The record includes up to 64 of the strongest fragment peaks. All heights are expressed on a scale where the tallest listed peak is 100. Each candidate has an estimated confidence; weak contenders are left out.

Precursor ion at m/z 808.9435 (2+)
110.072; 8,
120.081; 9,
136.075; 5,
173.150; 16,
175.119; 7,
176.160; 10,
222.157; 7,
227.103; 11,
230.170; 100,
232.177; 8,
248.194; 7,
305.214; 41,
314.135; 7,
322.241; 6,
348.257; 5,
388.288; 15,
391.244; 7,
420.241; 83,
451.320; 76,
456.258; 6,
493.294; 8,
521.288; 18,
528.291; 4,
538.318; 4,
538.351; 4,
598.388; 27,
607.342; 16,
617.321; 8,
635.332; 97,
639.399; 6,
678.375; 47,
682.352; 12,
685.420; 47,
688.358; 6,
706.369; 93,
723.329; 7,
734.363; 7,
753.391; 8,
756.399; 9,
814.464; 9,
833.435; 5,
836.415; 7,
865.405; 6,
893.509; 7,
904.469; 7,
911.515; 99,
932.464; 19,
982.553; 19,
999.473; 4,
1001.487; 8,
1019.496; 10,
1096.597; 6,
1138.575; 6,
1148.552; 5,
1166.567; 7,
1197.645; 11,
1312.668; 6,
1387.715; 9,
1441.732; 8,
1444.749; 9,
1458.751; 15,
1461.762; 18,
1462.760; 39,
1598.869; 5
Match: [+304.2071]-DTNAPESFK[+304.2071]
Match confidence: confident
Explained intensity: 68%
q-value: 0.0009
Species: Homo sapiens
Measured neutral mass: 1615.872 Da
Order not fixed by the main ion series: none
Peaks accounted for: {"Imm-F": 120.081, "int PE": 227.103, "whole tag": 305.214, "int PES": 314.135, "b1": 420.241, "y1": 451.320, "y5^2": 456.258, "a2": 493.294, "b2": 521.288, "y2": 598.388, "a3": 607.342, "b3-18": 617.321, "b3": 635.332, "a4": 678.375, "y3": 685.420, "b4-18": 688.358, "b4": 706.369, "y4": 814.464, "y5-18": 893.509, "a6": 904.469, "y5": 911.515, "b6": 932.464, "y6": 982.553, "b7-18": 1001.487, "b7": 1019.496, "y7": 1096.597, "a8": 1138.575, "b8-18": 1148.552, "b8": 1166.567, "y8": 1197.645}

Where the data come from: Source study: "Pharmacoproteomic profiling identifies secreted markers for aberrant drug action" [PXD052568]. Material from Homo sapiens was analysed. Recorded for this sample: strain: HepaRG. The sample was digested using trypsin.